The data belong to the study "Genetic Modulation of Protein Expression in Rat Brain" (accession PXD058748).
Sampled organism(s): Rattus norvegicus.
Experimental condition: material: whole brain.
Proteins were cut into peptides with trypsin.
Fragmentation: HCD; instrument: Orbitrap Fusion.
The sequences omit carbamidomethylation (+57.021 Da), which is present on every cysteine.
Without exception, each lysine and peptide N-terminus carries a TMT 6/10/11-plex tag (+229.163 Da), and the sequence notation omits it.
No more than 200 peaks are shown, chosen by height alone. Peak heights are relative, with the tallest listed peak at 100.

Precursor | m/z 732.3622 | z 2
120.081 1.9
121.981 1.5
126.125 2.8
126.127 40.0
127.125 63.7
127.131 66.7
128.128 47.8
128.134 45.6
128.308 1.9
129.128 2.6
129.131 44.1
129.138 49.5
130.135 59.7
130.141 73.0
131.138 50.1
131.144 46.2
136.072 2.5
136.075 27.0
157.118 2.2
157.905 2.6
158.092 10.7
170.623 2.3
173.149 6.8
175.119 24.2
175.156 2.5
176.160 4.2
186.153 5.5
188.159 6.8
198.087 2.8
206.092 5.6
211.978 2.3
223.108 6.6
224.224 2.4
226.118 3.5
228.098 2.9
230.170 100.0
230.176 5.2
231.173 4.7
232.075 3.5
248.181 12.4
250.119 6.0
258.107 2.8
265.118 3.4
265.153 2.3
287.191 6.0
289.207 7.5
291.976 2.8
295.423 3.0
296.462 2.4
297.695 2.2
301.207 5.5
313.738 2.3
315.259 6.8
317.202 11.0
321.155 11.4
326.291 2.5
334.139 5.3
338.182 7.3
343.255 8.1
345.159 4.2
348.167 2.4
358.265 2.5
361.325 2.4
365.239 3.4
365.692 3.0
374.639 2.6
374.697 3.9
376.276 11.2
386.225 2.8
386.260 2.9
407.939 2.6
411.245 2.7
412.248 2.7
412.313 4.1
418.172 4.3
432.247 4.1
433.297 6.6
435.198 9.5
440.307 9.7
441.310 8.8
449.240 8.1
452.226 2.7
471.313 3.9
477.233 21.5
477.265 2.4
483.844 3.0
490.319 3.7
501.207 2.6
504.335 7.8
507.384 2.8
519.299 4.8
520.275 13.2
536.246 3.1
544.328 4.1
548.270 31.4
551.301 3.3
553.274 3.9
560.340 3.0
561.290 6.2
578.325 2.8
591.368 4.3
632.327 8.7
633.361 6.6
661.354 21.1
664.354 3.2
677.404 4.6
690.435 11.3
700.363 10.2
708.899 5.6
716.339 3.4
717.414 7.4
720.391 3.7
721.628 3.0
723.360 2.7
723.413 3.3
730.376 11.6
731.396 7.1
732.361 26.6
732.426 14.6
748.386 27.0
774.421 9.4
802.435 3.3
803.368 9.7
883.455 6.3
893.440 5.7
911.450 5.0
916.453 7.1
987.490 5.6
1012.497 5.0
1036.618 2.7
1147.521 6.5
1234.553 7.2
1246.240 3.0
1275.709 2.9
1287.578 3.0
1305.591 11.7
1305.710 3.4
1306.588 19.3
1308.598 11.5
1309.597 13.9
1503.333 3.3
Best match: SCAISYTNYR [99%]
Modified residues: only the fixed ones
Precursor mass error: +1.4 ppm
Cleavages seen: 9 of 9
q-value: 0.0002
Protein's organism: Rattus norvegicus
Order not fixed by the main ion series: none
Identified fragments: 126.125 tag reporter; 126.127 tag reporter; 127.125 tag reporter; 127.131 tag reporter; 128.128 tag reporter; 128.134 tag reporter; 129.128 tag reporter; 129.131 tag reporter; 129.138 tag reporter; 130.135 tag reporter; 130.141 tag reporter; 131.138 tag reporter; 131.144 tag reporter; 136.075 immonium Y; 158.092 y1-NH3; 175.119 y1; 230.170 tag ion; 231.173 tag ion isotope; 289.207 a1; 317.202 b1; 321.155 y2-NH3; 338.182 y2; 345.159 int. CAI; 435.198 y3-NH3; 449.240 a2; 452.226 y3; 477.233 b2; 520.275 a3; 536.246 y4-NH3; 548.270 b3; 553.274 y4; 633.361 a4; 661.354 b4; 716.339 y5; 720.391 a5; 723.360 parent-H2O 2+; 730.376 b5-H2O; 732.361 parent 2+; 748.386 b5; 803.368 y6; 883.455 a6; 893.440 b6-H2O; 911.450 b6; 916.453 y7; 987.490 y8; 1012.497 b7; 1147.521 y9